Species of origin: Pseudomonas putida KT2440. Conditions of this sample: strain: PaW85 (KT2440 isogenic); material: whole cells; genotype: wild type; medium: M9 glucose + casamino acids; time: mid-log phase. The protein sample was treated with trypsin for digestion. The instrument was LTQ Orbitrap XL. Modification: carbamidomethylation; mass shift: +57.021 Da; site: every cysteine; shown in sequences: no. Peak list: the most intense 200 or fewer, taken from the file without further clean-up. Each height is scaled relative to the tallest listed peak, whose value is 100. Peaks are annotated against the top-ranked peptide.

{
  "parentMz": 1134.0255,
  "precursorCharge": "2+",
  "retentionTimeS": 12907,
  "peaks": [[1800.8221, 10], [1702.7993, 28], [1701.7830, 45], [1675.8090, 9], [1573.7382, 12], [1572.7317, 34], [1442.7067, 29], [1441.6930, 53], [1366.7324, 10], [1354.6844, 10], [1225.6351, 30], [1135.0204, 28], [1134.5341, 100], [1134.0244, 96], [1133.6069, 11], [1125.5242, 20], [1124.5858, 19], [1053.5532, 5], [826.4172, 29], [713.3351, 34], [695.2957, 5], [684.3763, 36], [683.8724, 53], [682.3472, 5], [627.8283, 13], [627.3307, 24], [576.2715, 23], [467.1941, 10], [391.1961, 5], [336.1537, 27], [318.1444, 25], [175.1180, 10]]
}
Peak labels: 175.1180 (y(1)), 391.1961 (y(3)), 576.2715 (y(5)), 713.3351 (y(6)), 826.4172 (y(7)), 1053.5532 (y(9)), 1124.5858 (y(10)), 1225.6351 (y(11)), 1354.6844 (y(12)), 1441.6930 (y(13)), 1572.7317 (y(14)), 1701.7830 (y(15)), 1800.8221 (y(16)), 336.1537 (b(3)), 467.1941 (b(4)), 695.2957 (b(6)), 318.1444 (b(3)-H2O), 1125.5242 (precursor-NH3++), 1134.0244 (precursor++), 1134.5341 (precursor++ iso1), 1442.7067 (y(13) iso1), 1573.7382 (y(14) iso1), 1702.7993 (y(15) iso1)
Interpretation: STFMVEMSETANILHNATDR [99%]
Elemental formula: C94H151N27O34S2 | Precursor mass error: +0.3 ppm | Share of listed intensity explained: 78% | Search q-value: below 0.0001 | Species: Pseudomonas putida | Order not fixed by the main ion series: S1-F3, N12-I13, N16-A17, T18-D19